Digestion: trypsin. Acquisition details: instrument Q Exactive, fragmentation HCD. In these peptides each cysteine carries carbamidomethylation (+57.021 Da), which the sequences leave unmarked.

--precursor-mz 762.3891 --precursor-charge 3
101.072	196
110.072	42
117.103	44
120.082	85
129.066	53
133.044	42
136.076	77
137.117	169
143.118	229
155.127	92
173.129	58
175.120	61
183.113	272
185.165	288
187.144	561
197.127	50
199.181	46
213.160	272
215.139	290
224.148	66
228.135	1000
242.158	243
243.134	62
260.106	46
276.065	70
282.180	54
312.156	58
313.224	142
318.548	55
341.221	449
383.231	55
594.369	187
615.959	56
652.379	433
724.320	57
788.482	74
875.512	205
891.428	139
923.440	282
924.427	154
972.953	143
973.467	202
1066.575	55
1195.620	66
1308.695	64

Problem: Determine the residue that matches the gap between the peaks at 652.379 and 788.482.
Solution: The gap is 136.103, which matches lysine (K) with a heavy SILAC label, residue mass 136.109.

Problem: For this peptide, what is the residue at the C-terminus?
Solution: The residue is lysine (K).

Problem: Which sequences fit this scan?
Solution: GAVLVCDM[+15.9949]SSNFLSK[+8.0142]PVDVSK[+8.0142]
Confidence in the match: secure

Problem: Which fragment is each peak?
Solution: 101.072 (a2) | 120.082 (imm(F)) | 129.066 (b2) | 133.044 (imm(C(cam))) | 137.117 (y1-H2O) | 155.127 (y1) | 185.165 (internal VL-CO) | 197.127 (internal PV) | 213.160 (internal VL) | 224.148 (y2-H2O) | 228.135 (b3) | 242.158 (y2) | 260.106 (internal VC) | 276.065 (internal CD) | 312.156 (internal PVD) | 313.224 (a4) | 341.221 (b4) | 652.379 (y6) | 788.482 (y7) | 875.512 (y8) | 923.440 (y16++) | 972.953 (b18++)

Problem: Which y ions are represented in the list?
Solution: y1, y2, y6, y7, y8 and y16.